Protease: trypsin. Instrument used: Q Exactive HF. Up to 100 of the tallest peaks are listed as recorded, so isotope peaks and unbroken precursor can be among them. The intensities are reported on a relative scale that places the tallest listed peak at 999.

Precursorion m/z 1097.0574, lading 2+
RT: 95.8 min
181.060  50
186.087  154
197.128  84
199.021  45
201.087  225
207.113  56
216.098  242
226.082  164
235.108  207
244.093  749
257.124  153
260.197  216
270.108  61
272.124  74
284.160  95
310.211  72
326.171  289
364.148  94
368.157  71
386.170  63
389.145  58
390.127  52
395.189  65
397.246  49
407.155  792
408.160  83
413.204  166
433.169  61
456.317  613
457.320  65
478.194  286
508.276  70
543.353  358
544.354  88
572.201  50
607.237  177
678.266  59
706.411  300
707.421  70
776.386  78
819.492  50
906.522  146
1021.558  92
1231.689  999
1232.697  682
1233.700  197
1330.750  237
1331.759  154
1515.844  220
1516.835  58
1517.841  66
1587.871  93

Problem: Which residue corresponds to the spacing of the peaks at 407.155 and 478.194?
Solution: gap=71.039; residue=alanine (A); residue mass=71.037

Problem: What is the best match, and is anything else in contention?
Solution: {"NEYAEAGQVPIDSIYSPVLK": "99%"}

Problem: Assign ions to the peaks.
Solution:
260.197  y2
456.317  y4
543.353  y5
706.411  y6
819.492  y7
906.522  y8
1021.558  y9
1231.689  y11
1330.750  y12
1515.844  y14
244.093  b2
407.155  b3
478.194  b4
607.237  b5
678.266  b6
226.082  b2-H2O
389.145  b3-H2O
390.127  b3-NH3
216.098  a2
186.087  int(GQ)
197.128  int(VP)
201.087  int(AE)
207.113  int(YA-CO)
235.108  int(YA)
257.124  int(AGQ)
272.124  int(AEA)
284.160  int(SPV)
310.211  int(VPI)
326.171  int(PID)
364.148  int(EYA)
397.246  int(SPVL)
413.204  int(PIDS)
408.160  b3 iso1
457.320  y4 iso1
544.354  y5 iso1
707.421  y6 iso1
1232.697  y11 iso1
1233.700  y11 iso2
1331.759  y12 iso1
1516.835  y14 iso1
1517.841  y14 iso2

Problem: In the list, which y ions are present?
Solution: y2, y4, y5, y6, y7, y8, y9, y11, y12 and y14.

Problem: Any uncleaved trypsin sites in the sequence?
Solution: It has none.

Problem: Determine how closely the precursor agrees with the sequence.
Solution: The calculated m/z is 1097.0573, so the error is +0.1 ppm.

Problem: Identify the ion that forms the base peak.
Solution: mz=1231.689; ion=y11; description=the last 11 residues (PIDSIYSPVLK), charge 1+